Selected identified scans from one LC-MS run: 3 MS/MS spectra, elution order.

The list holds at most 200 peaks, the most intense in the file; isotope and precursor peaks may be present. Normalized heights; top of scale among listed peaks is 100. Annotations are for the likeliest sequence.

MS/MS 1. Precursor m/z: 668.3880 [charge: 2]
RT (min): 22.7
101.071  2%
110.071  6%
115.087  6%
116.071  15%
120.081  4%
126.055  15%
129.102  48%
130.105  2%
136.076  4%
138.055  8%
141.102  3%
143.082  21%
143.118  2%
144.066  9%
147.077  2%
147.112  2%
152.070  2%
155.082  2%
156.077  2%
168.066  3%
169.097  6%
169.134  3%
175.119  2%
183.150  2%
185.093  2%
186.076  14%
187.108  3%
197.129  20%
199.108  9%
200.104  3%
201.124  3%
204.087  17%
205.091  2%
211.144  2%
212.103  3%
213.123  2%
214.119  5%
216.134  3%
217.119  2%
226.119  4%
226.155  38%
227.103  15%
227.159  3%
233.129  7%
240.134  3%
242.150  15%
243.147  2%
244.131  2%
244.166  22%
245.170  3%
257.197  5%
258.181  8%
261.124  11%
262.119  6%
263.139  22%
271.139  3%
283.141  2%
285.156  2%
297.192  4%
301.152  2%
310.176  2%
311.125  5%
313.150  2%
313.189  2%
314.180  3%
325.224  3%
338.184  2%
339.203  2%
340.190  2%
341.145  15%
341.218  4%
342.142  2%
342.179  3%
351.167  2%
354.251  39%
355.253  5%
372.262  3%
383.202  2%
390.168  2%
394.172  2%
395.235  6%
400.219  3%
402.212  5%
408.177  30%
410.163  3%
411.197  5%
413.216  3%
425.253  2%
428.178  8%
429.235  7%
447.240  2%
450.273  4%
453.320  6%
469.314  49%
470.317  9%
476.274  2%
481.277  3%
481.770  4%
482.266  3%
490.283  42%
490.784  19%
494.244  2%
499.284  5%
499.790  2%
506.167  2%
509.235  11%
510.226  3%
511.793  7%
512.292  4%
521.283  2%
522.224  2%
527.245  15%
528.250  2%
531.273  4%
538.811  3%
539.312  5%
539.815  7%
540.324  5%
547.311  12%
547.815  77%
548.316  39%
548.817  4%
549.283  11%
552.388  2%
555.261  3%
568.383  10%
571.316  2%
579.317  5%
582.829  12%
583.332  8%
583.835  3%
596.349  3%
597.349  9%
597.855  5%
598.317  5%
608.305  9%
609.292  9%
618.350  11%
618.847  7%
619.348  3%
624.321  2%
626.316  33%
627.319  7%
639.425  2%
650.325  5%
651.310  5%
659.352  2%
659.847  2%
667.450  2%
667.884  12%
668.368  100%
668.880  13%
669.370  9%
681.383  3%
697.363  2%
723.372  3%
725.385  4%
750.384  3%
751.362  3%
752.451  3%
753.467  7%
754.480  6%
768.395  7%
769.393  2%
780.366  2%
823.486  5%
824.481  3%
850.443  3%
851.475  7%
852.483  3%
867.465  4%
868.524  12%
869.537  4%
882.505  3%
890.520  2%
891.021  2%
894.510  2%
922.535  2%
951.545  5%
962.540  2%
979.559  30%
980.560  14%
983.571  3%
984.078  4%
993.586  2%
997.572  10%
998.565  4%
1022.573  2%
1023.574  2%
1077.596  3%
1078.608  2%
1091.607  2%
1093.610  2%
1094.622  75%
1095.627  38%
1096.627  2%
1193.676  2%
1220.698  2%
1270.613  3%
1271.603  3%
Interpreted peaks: 547.815 y10++; 1094.622 y10; 469.314 y4; 490.283 y9-H2O++; 354.251 y3-H2O; 548.316 y10++ M+1; 226.155 y2-H2O; 1095.627 y10 M+1; 626.316 int. PENSVV; 979.559 y9-H2O; 244.166 y2; 143.082 b2; 490.784 y9-H2O++ M+1; 242.150 b3; 116.071 y1; 527.245 int. PENSV; 341.145 int. PEN; 980.560 y9-H2O M+1; 868.524 y8; 997.572 y9; 568.383 y5; 470.317 y4 M+1; 597.349 y11++; 428.178 int. PENS; 627.319 int. PENSVV M+1; 768.395 b8; 115.087 a2; 453.320 int. VPKK; 754.480 y7; 355.253 y3-H2O M+1; 651.310 b7-H2O; 499.284 y9++; 597.855 y11++ M+1; 867.465 b9; 548.817 y10++ M+2; 325.224 int. VPK; 751.362 b8-NH3; 400.219 int. NSVV; 372.262 y3; 1077.596 y10-NH3; 538.811 y10-H2O++; 245.170 y2 M+1; 750.384 b8-H2O; 227.159 y2-H2O M+1; 769.393 b8 M+1; 528.250 int. PENSV M+1; 1078.608 y10-NH3 M+1; 1096.627 y10 M+2; 339.203 b4; 301.152 int. NSV; 1220.698 b12; 499.790 y9++ M+1; 283.141 int. NSV-H2O
Peptide: AAVPENSVVPKKP
Estimated probability: 0.99
Modifications: none; Mass error: +4.2 ppm; Cleavages seen: 10 of 12; Neutral mass: 1334.761 Da

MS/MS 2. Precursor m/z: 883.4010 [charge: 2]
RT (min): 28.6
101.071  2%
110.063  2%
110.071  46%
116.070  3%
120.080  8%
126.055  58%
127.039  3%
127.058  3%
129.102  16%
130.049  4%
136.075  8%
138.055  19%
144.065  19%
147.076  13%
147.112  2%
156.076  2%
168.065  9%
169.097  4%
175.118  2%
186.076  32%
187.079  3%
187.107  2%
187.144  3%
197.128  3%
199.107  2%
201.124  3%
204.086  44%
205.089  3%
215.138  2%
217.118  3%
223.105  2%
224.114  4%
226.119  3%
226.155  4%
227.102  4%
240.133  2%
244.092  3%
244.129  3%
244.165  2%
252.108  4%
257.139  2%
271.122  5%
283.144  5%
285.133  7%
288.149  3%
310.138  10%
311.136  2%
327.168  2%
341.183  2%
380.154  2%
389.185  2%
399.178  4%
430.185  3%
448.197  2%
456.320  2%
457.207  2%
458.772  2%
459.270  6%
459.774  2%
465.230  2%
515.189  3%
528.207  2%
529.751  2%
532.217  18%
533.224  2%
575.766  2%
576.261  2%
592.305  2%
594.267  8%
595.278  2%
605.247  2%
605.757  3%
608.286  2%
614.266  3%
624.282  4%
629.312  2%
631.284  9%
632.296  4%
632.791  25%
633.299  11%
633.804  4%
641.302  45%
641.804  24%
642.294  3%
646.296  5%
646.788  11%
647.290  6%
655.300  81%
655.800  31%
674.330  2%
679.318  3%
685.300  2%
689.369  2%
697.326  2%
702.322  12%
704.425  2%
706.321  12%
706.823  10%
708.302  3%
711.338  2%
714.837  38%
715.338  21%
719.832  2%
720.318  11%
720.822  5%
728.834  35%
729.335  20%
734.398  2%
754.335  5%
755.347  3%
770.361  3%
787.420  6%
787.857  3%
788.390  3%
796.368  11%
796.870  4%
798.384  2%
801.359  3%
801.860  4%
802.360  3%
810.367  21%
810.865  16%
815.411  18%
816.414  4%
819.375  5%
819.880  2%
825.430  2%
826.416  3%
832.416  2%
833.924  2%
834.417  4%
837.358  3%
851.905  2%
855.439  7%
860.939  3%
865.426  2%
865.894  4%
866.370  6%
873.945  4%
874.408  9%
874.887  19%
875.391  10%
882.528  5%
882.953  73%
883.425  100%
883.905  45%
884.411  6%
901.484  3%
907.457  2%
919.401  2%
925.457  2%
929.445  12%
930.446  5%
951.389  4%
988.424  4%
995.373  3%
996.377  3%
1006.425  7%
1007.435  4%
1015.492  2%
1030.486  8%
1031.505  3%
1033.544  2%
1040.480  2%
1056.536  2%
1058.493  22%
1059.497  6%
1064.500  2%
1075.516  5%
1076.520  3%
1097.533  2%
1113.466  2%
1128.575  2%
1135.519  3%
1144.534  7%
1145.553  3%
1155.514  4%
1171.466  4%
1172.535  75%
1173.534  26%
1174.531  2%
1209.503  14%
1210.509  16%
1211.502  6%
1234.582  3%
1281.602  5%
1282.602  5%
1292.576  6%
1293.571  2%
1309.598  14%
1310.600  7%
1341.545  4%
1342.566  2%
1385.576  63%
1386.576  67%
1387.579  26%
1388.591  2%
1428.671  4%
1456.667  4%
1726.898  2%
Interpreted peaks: 655.300 b11++; 1172.535 b10; 110.071 H immonium; 728.834 b12++; 655.800 b11++ M+1; 1173.534 b10 M+1; 1058.493 b9; 810.367 b13++; 729.335 b12++ M+1; 874.887 precursor-NH3++; 532.217 b4; 815.411 b7; 810.865 b13++ M+1; 1309.598 b11; 147.076 y1; 929.445 b8; 702.322 b6; 646.788 b11-NH3++; 720.318 b12-NH3++; 310.138 y2; 875.391 precursor-NH3++ M+1; 631.284 b5; 136.075 Y immonium; 120.080 F immonium; 594.267 y4; 285.133 int. HF; 1310.600 b11 M+1; 1144.534 a10; 1059.497 b9 M+1; 647.290 b11-NH3++ M+1; 1292.576 b11-NH3; 646.296 b11-H2O++; 1281.602 a11; 720.822 b12-NH3++ M+1; 1282.602 a11 M+1; 283.144 int. FY-CO; 930.446 b8 M+1; 271.122 b2-NH3; 1456.667 b12; 399.178 b3-H2O; 951.389 y7; 801.860 b13-NH3++; 1155.514 b10-NH3; 816.414 b7 M+1; 252.108 int. NH; 130.049 y1-NH3; 224.114 int. NH-CO; 1428.671 a12; 244.092 int. NE; 288.149 b2; 515.189 b4-NH3; 1135.519 y9; 802.360 b13-NH3++ M+1; 614.266 b5-NH3; 1234.582 y10; 708.302 y5; 837.358 y6; 801.359 b13-H2O++; 1293.571 b11-NH3 M+1; 719.832 b12-H2O++; 457.207 y3; 685.300 b6-NH3; 257.139 int. HF-CO; 529.751 b9++; 533.224 b4 M+1; 311.136 int. FY; 798.384 b7-NH3; 448.197 int. HFY; 101.071 Q immonium; 1174.531 b10 M+2; 1040.480 b9-H2O; 674.330 a6; 465.230 b8++
Peptide: MREDVALNENHFYQ
Estimated probability: 0.99
Modifications: none; Mass error: -0.9 ppm; Cleavages seen: 11 of 13; Neutral mass: 1764.787 Da

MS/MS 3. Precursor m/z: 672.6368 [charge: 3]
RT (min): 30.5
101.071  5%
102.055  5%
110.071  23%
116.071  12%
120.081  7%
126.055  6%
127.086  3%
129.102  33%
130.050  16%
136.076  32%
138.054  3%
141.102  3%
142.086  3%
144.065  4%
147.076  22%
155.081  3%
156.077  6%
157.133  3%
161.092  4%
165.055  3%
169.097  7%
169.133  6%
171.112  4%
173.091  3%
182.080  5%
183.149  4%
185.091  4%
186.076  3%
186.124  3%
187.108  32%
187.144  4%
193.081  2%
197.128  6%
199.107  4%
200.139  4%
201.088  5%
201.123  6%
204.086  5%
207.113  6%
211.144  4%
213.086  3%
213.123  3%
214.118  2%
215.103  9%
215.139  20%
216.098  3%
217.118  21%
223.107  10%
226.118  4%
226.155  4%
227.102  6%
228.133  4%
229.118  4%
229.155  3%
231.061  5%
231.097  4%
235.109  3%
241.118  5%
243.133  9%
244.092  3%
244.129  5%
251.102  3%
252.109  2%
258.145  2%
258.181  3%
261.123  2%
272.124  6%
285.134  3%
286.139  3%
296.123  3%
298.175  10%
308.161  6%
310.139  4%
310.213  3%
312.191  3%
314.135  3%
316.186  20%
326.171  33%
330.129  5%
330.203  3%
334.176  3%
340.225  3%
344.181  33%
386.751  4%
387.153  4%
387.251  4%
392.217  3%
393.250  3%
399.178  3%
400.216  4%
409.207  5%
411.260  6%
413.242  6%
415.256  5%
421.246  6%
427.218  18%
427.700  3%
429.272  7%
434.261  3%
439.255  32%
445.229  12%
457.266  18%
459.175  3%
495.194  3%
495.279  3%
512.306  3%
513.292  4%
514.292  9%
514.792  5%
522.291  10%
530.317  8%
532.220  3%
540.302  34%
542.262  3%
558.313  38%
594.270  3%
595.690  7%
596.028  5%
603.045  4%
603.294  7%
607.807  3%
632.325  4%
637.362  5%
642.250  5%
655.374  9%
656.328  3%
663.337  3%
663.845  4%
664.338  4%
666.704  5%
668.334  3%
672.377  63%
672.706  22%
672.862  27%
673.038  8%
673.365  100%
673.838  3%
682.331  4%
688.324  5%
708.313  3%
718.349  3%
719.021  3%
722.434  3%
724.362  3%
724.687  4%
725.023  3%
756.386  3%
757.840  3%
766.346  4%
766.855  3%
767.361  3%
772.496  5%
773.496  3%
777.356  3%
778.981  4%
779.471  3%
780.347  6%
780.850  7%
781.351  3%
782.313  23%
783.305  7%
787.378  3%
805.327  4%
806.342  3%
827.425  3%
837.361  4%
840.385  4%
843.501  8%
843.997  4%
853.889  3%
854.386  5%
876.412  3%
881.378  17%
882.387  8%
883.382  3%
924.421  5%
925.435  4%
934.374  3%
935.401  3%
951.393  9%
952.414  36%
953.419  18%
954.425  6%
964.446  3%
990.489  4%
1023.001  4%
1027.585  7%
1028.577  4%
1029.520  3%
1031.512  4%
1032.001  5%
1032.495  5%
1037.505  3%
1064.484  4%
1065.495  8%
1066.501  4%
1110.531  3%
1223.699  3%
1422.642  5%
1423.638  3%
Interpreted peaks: 952.414 b8; 136.076 Y immonium; 110.071 H immonium; 782.313 b6; 147.076 y1; 953.419 b8 M+1; 881.378 b7; 130.050 y1-NH3; 223.107 a2; 951.393 y7; 882.387 b7 M+1; 1065.495 b9; 780.850 b13++ M+1; 120.081 F immonium; 954.425 b8 M+2; 780.347 b13++; 924.421 a8; 101.071 Q immonium; 1422.642 b12; 102.055 E immonium; 854.386 b14++ M+1; 1066.501 b9 M+1; 310.139 y2; 1064.484 y8; 837.361 y6; 495.194 int. NENH; 399.178 int. NHF; 781.351 b13++ M+2; 251.102 b2; 935.401 b15++; 934.374 y7-NH3; 532.220 int. MRED; 853.889 b14++; 1037.505 a9; 1423.638 b12 M+1; 708.313 y5; 286.139 int. DVA; 594.270 y4
Peptide: SYMREDVALNENHFYQ
Estimated probability: 0.99
Modifications: none; Mass error: +2.1 ppm; Cleavages seen: 11 of 15; Neutral mass: 2014.889 Da

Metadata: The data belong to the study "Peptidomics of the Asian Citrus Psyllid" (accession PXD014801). The specimen is from Diaphorina citri. The spectra come from peptides that were not subjected to protease digestion. Mass spectrometer used: Orbitrap Fusion Lumos.